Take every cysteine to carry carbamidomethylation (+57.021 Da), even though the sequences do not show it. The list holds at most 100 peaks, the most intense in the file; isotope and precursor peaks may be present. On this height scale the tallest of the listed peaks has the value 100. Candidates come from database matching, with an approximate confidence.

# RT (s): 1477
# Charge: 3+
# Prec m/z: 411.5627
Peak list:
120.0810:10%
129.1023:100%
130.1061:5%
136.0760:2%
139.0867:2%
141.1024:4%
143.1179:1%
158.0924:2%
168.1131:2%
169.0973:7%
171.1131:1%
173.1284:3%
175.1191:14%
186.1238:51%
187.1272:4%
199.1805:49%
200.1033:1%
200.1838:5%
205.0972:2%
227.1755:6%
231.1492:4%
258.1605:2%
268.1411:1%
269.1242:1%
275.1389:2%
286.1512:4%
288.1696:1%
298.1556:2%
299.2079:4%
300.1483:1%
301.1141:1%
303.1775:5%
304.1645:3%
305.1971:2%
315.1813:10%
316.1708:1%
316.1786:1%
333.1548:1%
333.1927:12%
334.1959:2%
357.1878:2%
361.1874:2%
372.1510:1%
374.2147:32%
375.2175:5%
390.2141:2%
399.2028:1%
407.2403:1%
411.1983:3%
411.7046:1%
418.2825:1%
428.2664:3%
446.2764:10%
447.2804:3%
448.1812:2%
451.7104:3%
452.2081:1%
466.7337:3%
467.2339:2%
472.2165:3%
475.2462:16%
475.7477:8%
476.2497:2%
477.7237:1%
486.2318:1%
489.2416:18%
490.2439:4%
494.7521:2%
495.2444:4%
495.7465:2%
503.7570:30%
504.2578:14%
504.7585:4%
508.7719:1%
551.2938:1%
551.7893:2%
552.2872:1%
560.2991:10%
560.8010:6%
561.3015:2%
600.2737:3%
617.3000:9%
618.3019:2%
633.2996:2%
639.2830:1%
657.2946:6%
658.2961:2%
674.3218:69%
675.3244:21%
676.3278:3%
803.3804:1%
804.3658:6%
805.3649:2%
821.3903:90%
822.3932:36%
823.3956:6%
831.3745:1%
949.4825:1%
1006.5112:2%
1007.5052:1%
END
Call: LLGKFGQDAQR
Conf.: 0.99
Modified residues: none
Matched intensity: 78%
Bond coverage: 10 of 10
Stretches of unproven order: none
Fragment matches: 821.3903 = y7 | 674.3218 = y6 | 186.1238 = internal GK | 199.1805 = a2 | 822.3932 = y7 13C | 374.2147 = y3 | 503.7570 = y9^2 | 675.3244 = y6 13C | 489.2416 = y4 | 475.2462 = y8^2 | 504.2578 = y9^2 13C | 175.1191 = y1 | 333.1927 = internal GKF | 120.0810 = imm. F | 560.2991 = y10^2 | 446.2764 = internal LGKF | 617.3000 = y5 | 475.7477 = y8^2 13C | 804.3658 = y7-NH3 | 560.8010 = y10^2 13C | 823.3956 = y7 13C2 | 657.2946 = y6-NH3 | 227.1755 = b2 | 375.2175 = y3 13C | 303.1775 = y2 | 200.1838 = a2 13C | 299.2079 = internal LGK | 495.2444 = y9-NH3^2 | 286.1512 = y2-NH3 | 187.1272 = internal GK 13C | 504.7585 = y9^2 13C2 | 490.2439 = y4 13C | 676.3278 = y6 13C2 | 466.7337 = y8-NH3^2 | 600.2737 = y5-NH3 | 472.2165 = y4-NH3 | 447.2804 = internal LGKF 13C | 805.3649 = y7-NH3 13C | 1006.5112 = y9 | 618.3019 = y5 13C | 551.7893 = y10-NH3^2 | 334.1959 = internal GKF 13C | 467.2339 = y8-NH3^2 13C | 158.0924 = y1-NH3 | 476.2497 = y8^2 13C2 | 448.1812 = internal FGQD | 390.2141 = internal GKFG | 658.2961 = y6-NH3 13C | 357.1878 = y3-NH3 | 495.7465 = y9-NH3^2 13C | 494.7521 = y9-H2O^2 | 561.3015 = y10^2 13C2 | 205.0972 = internal FG | 333.1548 = internal FGQ | 171.1131 = internal LG | 803.3804 = y7-H2O | 949.4825 = y8 | 551.2938 = y10-H2O^2 | 301.1141 = internal GQD | 300.1483 = y5-H2O^2 | 552.2872 = y10-NH3^2 13C | 200.1033 = internal AQ | 143.1179 = internal LG-CO | 372.1510 = internal GQDA

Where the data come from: Conditions of this sample: run type: standard. Fragmentation used: HCD. No biological sample was used; the peptides were synthesised.